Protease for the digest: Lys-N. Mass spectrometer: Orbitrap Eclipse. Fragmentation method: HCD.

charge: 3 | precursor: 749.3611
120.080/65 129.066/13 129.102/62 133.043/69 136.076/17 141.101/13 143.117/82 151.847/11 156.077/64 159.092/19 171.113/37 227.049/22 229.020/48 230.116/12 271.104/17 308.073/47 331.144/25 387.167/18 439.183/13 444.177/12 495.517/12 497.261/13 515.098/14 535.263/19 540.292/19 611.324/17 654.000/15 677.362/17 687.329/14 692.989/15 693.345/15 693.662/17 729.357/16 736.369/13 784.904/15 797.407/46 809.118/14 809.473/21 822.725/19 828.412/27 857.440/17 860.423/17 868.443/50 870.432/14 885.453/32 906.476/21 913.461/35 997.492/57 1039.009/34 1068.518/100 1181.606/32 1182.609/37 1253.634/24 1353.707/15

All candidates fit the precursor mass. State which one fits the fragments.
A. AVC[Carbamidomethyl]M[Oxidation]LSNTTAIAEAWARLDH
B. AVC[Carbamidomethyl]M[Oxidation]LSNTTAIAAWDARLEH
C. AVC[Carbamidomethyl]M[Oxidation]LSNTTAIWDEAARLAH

Selected: A, AVC[Carbamidomethyl]M[Oxidation]LSNTTAIAEAWARLDH.

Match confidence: firm, 99%
Matched peaks: 133.04 -> imm. C(cam); 143.12 -> a2; 156.08 -> y1; 159.09 -> imm. W; 171.11 -> b2; 271.10 -> y2; 308.07 -> internal-C[Carbamidomethyl]M[Oxidation]; 331.14 -> b3; 387.17 -> internal-EAW; 540.29 -> y4; 611.32 -> y5; 677.36 -> y12^2; 784.90 -> y14^2; 797.41 -> y6; 828.41 -> y15^2; 868.44 -> y7; 997.49 -> y8; 1068.52 -> y9; 1181.61 -> y10; 1182.61 -> y10 isotope; 1353.71 -> y12